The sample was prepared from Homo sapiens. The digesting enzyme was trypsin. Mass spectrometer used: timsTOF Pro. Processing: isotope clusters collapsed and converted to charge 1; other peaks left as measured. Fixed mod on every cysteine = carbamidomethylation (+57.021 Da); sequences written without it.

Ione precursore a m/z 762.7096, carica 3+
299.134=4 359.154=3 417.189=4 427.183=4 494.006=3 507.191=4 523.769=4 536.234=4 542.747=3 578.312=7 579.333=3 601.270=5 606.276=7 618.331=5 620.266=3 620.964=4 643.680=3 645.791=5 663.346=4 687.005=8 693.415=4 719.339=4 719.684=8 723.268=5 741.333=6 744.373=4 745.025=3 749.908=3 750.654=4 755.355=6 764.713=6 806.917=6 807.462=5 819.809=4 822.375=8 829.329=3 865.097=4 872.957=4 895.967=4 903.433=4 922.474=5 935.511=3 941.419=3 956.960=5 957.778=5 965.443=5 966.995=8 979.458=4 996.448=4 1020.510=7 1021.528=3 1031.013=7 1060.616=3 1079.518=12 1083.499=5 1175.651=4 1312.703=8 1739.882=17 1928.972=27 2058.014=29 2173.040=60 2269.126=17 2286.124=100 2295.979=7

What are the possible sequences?
1. IN[+0.9840]ESTQNWHQLENIGNFIK [95%]

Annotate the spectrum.
1175.651 y10, 1312.703 y11 +H, 749.908 y12²⁺ +W, 806.917 y13²⁺ +N, 1928.972 y16 +STQ, 2058.014 y17 +E, 2173.040 y18 +N[+0.9840], 620.266 b10²⁺, 741.333 b12²⁺ +LE, 1020.510 y17-H2O²⁺, 427.183 b4-H2O, 2286.124 precursor

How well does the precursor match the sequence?
By calculation the m/z is 762.7098, which means an error of -0.3 ppm.

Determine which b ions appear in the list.
b10 and b12.

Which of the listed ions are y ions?
y10, y11, y12, y13, y16, y17 and y18.

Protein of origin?
Calponin-1 (CNN1, P51911), residues 75 to 93.